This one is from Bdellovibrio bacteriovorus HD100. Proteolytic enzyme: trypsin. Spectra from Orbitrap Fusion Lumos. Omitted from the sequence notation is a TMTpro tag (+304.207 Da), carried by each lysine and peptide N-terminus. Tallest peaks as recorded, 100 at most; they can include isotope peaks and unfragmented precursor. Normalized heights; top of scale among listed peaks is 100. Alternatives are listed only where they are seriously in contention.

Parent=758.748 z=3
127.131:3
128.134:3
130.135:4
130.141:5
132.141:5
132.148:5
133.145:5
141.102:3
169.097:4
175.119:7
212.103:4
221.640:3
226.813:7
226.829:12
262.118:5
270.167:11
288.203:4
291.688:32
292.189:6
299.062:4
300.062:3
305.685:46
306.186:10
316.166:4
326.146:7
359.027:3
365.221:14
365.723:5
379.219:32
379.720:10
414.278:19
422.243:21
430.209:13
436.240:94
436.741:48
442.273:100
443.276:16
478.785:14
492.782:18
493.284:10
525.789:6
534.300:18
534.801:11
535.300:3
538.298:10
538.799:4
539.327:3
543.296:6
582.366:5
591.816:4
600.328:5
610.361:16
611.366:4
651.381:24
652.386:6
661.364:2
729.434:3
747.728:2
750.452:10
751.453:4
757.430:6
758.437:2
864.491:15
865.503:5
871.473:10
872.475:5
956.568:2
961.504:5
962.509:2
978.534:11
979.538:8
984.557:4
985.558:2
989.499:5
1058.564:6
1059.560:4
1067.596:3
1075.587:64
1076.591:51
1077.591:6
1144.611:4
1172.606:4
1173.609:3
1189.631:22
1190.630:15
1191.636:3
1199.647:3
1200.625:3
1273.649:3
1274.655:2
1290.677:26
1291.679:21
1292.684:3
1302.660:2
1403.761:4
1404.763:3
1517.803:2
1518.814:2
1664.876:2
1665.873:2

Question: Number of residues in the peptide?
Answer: It contains 17 residues.

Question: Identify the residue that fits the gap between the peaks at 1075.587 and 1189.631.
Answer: A residue mass of 114.043, that of asparagine (N), matches the observed gap of 114.044.

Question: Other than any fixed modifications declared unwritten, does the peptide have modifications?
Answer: Negative.

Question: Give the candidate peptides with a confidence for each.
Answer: HPAFNITNPNNVYSLLR (prob. 0.99)

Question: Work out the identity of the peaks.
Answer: reporter = 127.13; reporter = 128.13; reporter = 130.14; reporter = 130.14; reporter = 132.14; reporter = 132.15; reporter = 133.15; PA-CO internal = 141.10; PA internal = 169.10; y1 = 175.12; NP internal = 212.10; b1++ = 221.64; FN internal = 262.12; b2++ = 270.17; y2 = 288.20; b3++ = 305.69; b3++ iso1 = 306.19; PAF internal = 316.17; NPN internal = 326.15; b4++ = 379.22; b4++ iso1 = 379.72; a1 = 414.28; PAFN internal = 430.21; b5++ = 436.24; b5++ iso1 = 436.74; b1 = 442.27; b1 iso1 = 443.28; b6++ = 492.78; b6++ iso1 = 493.28; b7-H2O++ = 534.30; b7-H2O++ iso1 = 534.80; b7-H2O++ iso2 = 535.30; y9++ = 538.30; y9++ iso1 = 538.80; b2 = 539.33; PAFNI internal = 543.30; a3 = 582.37; b8-NH3++ = 591.82; b8++ = 600.33; b3 = 610.36; b3 iso1 = 611.37; y5 = 651.38; y5 iso1 = 652.39; y6 = 750.45; y6 iso1 = 751.45; y7 = 864.49; y7 iso1 = 865.50; b5 = 871.47; b5 iso1 = 872.48; a6 = 956.57; y8-NH3 = 961.50; y8-NH3 iso1 = 962.51; y8 = 978.53; y8 iso1 = 979.54; b6 = 984.56; b6 iso1 = 985.56; y9-NH3 = 1058.56; y9-NH3 iso1 = 1059.56; b7-H2O = 1067.60; y9 = 1075.59; y9 iso1 = 1076.59; y9 iso2 = 1077.59; y10-NH3 = 1172.61; y10-NH3 iso1 = 1173.61; y10 = 1189.63; y10 iso1 = 1190.63; y10 iso2 = 1191.64; b8 = 1199.65; y11-NH3 = 1273.65; y11-NH3 iso1 = 1274.66; y11 = 1290.68; y11 iso1 = 1291.68; y11 iso2 = 1292.68; y12 = 1403.76; y12 iso1 = 1404.76; y13 = 1517.80; y13 iso1 = 1518.81; y14 = 1664.88; y14 iso1 = 1665.87

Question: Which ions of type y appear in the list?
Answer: y1, y2, y5, y6, y7, y8, y9, y10, y11, y12, y13 and y14.

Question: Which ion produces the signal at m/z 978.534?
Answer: m/z 978.534: y8, the last 8 residues (NNVYSLLR), charge 1+.

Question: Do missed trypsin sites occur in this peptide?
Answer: Missed sites: 0.